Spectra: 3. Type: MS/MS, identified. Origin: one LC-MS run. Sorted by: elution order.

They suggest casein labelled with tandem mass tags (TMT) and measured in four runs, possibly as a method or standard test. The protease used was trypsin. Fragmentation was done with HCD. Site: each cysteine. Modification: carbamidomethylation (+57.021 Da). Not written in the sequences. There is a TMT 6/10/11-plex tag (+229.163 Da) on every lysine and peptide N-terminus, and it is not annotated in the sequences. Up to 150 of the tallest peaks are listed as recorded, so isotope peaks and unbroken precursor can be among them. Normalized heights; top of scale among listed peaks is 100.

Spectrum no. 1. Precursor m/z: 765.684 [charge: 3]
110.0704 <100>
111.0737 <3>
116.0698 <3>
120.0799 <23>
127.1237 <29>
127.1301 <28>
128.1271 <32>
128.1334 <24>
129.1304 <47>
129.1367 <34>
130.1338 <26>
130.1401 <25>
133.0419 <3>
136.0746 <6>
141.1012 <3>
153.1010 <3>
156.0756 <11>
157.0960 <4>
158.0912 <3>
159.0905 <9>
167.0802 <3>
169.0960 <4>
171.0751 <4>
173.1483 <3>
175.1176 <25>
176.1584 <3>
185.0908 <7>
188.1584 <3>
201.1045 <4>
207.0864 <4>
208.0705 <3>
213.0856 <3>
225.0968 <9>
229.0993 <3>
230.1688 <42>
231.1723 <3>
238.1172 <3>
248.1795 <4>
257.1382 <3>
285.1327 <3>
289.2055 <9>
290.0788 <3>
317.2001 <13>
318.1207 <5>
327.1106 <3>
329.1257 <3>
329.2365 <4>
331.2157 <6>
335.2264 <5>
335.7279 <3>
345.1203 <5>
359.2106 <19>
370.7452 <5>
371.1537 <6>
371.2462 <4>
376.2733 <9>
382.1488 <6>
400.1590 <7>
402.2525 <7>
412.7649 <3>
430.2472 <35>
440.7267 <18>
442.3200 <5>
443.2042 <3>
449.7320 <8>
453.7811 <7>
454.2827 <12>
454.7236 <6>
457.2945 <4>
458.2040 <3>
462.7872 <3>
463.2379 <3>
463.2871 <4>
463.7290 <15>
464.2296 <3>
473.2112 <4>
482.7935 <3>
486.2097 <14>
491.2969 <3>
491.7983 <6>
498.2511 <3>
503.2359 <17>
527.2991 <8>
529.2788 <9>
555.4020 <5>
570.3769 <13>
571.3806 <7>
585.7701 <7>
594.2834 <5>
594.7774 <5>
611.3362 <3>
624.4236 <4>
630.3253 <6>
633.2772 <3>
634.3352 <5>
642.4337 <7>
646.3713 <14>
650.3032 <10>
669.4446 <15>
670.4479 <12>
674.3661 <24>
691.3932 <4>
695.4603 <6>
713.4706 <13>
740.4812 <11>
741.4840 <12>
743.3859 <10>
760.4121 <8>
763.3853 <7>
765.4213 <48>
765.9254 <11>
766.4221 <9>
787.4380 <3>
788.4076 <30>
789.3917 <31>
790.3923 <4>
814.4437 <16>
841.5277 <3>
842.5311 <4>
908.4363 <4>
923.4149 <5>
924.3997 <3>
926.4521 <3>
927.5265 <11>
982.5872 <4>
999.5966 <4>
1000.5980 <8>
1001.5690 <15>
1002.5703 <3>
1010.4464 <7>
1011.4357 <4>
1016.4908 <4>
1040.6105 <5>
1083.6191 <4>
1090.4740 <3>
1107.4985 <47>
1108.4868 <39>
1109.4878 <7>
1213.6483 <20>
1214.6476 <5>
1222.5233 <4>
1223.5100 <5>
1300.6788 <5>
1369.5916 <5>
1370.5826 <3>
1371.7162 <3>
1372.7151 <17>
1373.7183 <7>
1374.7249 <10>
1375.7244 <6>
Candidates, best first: {"EAPFN[Deamidated]HFDPSCLFPACR": "probable"}
Modifications: deamidation on N5; Measured neutral mass: 2294.030 Da
Identified fragments: 110.0704 = imm H; 1107.4985 = y9; 129.1304 = reporter; 230.1688 = intact tag; 430.2472 = b2; 129.1367 = reporter; 128.1271 = reporter; 789.3917 = b5; 127.1237 = reporter; 127.1301 = reporter; 130.1338 = reporter; 175.1176 = y1; 130.1401 = reporter; 674.3661 = b4; 128.1334 = reporter; 120.0799 = imm F; 359.2106 = b1; 503.2359 = y4; 463.7290 = b6^2+; 646.3713 = a4; 486.2097 = y4-NH3; 650.3032 = y5; 527.2991 = b3; 763.3853 = y6; 1010.4464 = y8; 185.0908 = int PS; 400.1590 = int FN[Deamidated]H; 402.2525 = a2; 585.7701 = b8-H2O^2+; 454.7236 = b6-H2O^2+; 331.2157 = a1; 318.1207 = y2-NH3; 1369.5916 = y11; 345.1203 = int PSC; 594.7774 = b8^2+; 923.4149 = y7; 1222.5233 = y10; 157.0960 = int PS-CO; 908.4363 = b6-H2O; 790.3923 = b5 isotope; 169.0960 = int AP; 1090.4740 = y9-NH3; 133.0419 = imm C(cam); 285.1327 = int HF; 329.1257 = int PAC; 924.3997 = y15-H2O^2+; 327.1106 = int PSC-H2O; 458.2040 = int PSCL; 213.0856 = int DP; 167.0802 = int PS-H2O; 158.0912 = y1-NH3; 633.2772 = y5-NH3; 257.1382 = int HF-CO; 111.0737 = imm H isotope; 926.4521 = b6; 464.2296 = b6^2+ isotope; 141.1012 = int AP-CO; 231.1723 = intact tag isotope

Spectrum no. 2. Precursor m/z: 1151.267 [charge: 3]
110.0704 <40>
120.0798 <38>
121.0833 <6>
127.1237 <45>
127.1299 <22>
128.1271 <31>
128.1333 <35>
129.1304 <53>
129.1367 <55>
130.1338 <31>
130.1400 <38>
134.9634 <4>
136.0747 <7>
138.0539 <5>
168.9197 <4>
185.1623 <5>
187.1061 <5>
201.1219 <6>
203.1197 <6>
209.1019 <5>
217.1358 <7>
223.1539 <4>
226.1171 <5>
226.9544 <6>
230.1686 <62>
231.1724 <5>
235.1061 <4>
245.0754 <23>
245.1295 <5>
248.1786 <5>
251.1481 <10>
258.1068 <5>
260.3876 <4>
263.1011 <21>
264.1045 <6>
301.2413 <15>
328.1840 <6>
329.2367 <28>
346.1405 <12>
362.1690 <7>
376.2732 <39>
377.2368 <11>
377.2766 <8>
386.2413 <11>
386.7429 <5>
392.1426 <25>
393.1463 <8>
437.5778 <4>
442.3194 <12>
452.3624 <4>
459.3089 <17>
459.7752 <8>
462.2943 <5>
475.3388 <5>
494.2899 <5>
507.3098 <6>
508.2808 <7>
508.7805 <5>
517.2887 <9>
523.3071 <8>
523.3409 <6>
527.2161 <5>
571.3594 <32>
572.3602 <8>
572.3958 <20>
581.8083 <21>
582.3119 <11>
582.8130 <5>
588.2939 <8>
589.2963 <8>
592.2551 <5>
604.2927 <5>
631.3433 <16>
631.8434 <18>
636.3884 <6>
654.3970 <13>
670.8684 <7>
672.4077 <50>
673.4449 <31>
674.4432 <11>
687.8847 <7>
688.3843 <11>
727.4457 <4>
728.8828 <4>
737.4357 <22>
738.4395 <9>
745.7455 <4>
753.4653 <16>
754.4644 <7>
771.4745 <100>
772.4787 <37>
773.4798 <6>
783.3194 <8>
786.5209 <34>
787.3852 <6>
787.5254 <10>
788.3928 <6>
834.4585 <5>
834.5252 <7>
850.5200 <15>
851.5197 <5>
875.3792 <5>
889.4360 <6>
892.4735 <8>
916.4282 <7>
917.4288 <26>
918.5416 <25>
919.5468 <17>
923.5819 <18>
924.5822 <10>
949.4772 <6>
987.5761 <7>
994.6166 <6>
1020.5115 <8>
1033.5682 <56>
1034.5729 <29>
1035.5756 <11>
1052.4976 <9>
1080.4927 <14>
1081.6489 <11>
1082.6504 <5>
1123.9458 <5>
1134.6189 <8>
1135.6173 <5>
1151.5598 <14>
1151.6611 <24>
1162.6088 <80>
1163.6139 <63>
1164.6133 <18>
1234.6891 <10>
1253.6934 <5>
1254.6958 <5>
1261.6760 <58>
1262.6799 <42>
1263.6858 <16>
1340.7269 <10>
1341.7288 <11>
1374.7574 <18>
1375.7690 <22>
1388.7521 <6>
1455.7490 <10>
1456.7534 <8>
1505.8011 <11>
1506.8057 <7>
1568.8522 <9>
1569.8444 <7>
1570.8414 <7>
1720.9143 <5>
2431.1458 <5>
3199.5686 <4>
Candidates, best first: {"VLETVFDEVIMVDVLDSGDSAHLTLM[Oxidation]K via the M+1 peak": "secure"}
Modifications: oxidation on M26; Measured neutral mass: 3450.779 Da (M+1 peak)
Identified fragments: 771.4745 = b5; 1162.6088 = b8; 1163.6139 = b8 isotope; 230.1686 = intact tag; 1261.6760 = b9; 1033.5682 = b7; 129.1367 = reporter; 129.1304 = reporter; 672.4077 = b4; 127.1237 = reporter; 1262.6799 = b9 isotope; 110.0704 = imm H; 376.2732 = y1; 120.0798 = imm F; 130.1400 = reporter; 772.4787 = b5 isotope; 128.1333 = reporter; 786.5209 = y5-CH4SO; 571.3594 = b3; 130.1338 = reporter; 128.1271 = reporter; 1034.5729 = b7 isotope; 329.2367 = b1; 392.1426 = int FDE; 918.5416 = b6; 245.0754 = int DE; 737.4357 = y4; 127.1299 = reporter; 1375.7690 = b10 isotope; 263.1011 = int FD; 572.3958 = y3-CH4SO; 923.5819 = y6-CH4SO; 1374.7574 = b10; 1164.6133 = b8 2nd isotope; 459.3089 = y2-CH4SO; 919.5468 = b6 isotope; 753.4653 = b5-H2O; 1263.6858 = b9 2nd isotope; 850.5200 = y5; 301.2413 = a1; 654.3970 = b4-H2O; 346.1405 = int MVD; 442.3194 = b2; 1081.6489 = y8-CH4SO; 1035.5756 = b7 2nd isotope; 1341.7288 = y11-CH4SO isotope; 1505.8011 = b11; 924.5822 = y6-CH4SO isotope; 251.1481 = int HL; 1455.7490 = b25-H2O^2+; 787.5254 = y5-CH4SO isotope; 1340.7269 = y11-CH4SO; 738.4395 = y4 isotope; 1134.6189 = a8; 377.2766 = y1 isotope; 572.3602 = b3 isotope; 393.1463 = int FDE isotope; 523.3071 = y2; 362.1690 = int VFD; 217.1358 = int IM-CO; 1506.8057 = b11 isotope; 754.4644 = b5-H2O isotope; 987.5761 = y6; 264.1045 = int FD isotope; 121.0833 = imm F isotope; 636.3884 = y3; 773.4798 = b5 2nd isotope; 994.6166 = y7-CH4SO; 201.1219 = int TV; 328.1840 = int DVL; 209.1019 = int AH; 462.2943 = y6-CH4SO^2+; 494.2899 = y6^2+; 851.5197 = y5 isotope; 1253.6934 = y10-CH4SO; 1254.6958 = y10-CH4SO isotope; 245.1295 = int IM; 231.1724 = intact tag isotope; 1135.6173 = a8 isotope; 1082.6504 = y8-CH4SO isotope; 235.1061 = int FD-CO; 223.1539 = int HL-CO

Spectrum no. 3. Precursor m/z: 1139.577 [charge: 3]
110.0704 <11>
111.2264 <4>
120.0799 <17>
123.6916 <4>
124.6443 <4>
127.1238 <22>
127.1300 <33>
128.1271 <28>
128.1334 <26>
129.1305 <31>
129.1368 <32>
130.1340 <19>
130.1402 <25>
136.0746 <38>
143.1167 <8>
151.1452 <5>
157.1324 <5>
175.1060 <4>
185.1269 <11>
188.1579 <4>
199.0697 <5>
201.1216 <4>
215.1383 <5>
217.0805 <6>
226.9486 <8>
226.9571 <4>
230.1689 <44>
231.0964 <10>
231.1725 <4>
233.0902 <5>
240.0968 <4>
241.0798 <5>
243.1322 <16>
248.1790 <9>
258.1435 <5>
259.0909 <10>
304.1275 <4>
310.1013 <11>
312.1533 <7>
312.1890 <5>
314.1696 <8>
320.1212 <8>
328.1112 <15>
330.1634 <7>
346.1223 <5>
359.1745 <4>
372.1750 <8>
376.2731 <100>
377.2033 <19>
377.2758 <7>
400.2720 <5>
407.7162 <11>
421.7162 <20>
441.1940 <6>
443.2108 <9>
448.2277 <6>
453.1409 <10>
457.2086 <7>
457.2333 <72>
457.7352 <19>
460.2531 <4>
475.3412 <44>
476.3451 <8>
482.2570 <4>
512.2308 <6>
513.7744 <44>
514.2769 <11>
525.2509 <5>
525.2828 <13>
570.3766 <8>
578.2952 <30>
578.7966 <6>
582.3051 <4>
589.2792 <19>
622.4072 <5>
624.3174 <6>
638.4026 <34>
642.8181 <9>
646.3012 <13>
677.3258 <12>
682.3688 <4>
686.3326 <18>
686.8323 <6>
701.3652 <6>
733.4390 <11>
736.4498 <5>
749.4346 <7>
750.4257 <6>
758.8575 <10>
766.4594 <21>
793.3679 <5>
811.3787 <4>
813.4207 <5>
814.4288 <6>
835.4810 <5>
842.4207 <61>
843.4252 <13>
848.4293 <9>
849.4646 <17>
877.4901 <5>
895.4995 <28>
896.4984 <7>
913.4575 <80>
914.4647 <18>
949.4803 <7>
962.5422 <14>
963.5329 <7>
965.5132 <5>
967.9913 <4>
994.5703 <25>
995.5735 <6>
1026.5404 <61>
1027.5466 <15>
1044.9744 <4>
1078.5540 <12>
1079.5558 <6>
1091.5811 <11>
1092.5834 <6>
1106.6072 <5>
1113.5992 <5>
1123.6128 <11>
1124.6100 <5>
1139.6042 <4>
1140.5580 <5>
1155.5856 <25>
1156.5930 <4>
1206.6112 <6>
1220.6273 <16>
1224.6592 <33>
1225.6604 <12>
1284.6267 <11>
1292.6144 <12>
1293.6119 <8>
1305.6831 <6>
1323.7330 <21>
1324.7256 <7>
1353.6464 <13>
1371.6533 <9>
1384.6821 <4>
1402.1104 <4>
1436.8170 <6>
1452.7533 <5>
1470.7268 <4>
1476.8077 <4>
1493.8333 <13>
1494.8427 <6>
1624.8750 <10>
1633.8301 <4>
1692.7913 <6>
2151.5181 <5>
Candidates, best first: {"M[Oxidation]PDGPVALEESYSAVMGIVTEVEQYVK via the M+1 peak": "secure"}
Modifications: oxidation on M1; Measured neutral mass: 3415.709 Da (M+1 peak)
Identified fragments: 376.2731 = y1; 913.4575 = b7; 842.4207 = b6; 1026.5404 = b8; 475.3412 = y2; 230.1689 = intact tag; 136.0746 = imm Y; 638.4026 = y3; 1224.6592 = y8; 127.1300 = reporter; 129.1368 = reporter; 129.1305 = reporter; 895.4995 = y5; 128.1271 = reporter; 128.1334 = reporter; 1155.5856 = b9; 994.5703 = y6; 130.1402 = reporter; 127.1238 = reporter; 766.4594 = y4; 1323.7330 = y9; 130.1340 = reporter; 377.2033 = b1; 589.2792 = b3; 914.4647 = b7 isotope; 849.4646 = b7-CH4SO; 1220.6273 = b10-CH4SO; 243.1322 = int LE; 328.1112 = int EES-H2O; 1027.5466 = b8 isotope; 962.5422 = b8-CH4SO; 1353.6464 = b11-H2O; 843.4252 = b6 isotope; 1493.8333 = y11; 525.2828 = b3-CH4SO; 646.3012 = b4; 1225.6604 = y8 isotope; 1091.5811 = b9-CH4SO; 1123.6128 = y7; 185.1269 = int AL; 1284.6267 = b10; 231.0964 = int TE; 1624.8750 = y12; 259.0909 = int EE; 443.2108 = int ALEE; 1371.6533 = b11; 372.1750 = int LEE; 476.3451 = y2 isotope; 314.1696 = int ALE; 330.1634 = int VTE; 749.4346 = y4-NH3; 377.2758 = y1 isotope; 1324.7256 = y9 isotope; 896.4984 = y5 isotope; 312.1533 = int VTE-H2O; 1494.8427 = y11 isotope; 995.5735 = y6 isotope; 1436.8170 = y10; 814.4288 = a6; 1092.5834 = b9-CH4SO isotope; 1692.7913 = b14; 217.0805 = int ES; 157.1324 = int AL-CO; 346.1223 = int EES; 215.1383 = int LE-CO; 199.0697 = int ES-H2O; 1124.6100 = y7 isotope; 258.1435 = int SAV; 877.4901 = y5-H2O; 241.0798 = int EE-H2O; 1470.7268 = b12-CH4SO; 582.3051 = b4-CH4SO; 1156.5930 = b9 isotope; 1476.8077 = y11-NH3; 359.1745 = int AVMG; 231.1725 = intact tag isotope; 201.1216 = int VT